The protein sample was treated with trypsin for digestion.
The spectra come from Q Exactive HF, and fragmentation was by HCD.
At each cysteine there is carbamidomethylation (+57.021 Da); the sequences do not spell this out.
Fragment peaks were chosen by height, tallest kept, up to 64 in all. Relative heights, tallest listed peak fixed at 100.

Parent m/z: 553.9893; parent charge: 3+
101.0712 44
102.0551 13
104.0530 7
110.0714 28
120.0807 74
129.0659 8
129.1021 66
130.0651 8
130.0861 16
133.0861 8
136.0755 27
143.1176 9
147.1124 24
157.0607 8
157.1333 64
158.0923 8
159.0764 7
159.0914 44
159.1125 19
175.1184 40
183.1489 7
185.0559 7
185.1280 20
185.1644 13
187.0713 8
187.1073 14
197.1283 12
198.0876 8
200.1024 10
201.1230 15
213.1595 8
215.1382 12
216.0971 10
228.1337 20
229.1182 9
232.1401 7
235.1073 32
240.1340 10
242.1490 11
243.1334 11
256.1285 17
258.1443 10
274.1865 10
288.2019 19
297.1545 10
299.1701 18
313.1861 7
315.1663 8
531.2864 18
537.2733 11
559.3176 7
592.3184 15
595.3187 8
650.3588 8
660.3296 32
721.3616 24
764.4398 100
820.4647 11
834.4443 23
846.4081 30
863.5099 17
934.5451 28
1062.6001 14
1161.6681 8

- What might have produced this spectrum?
    ALQSVVQAVPLHELR, probability 99%

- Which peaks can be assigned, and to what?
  {"764.4398": "y(6)", "157.1333": "a(2)", "101.0712": "imm Q", "175.1184": "y(1)", "934.5451": "y(8)", "110.0714": "imm H", "185.1280": "b(2)", "288.2019": "y(2)", "299.1701": "int VQA", "863.5099": "y(7)", "1062.6001": "y(9)", "102.0551": "imm E", "537.2733": "y(4)-NH3", "297.1545": "int QSV-H2O", "315.1663": "int QSV", "650.3588": "y(5)-NH3", "158.0923": "y(1)-NH3", "1161.6681": "y(10)", "313.1861": "b(3)"}

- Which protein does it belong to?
  26S proteasome non-ATPase regulatory subunit 5 (Psmd5, Q8BJY1), residues 24 to 38.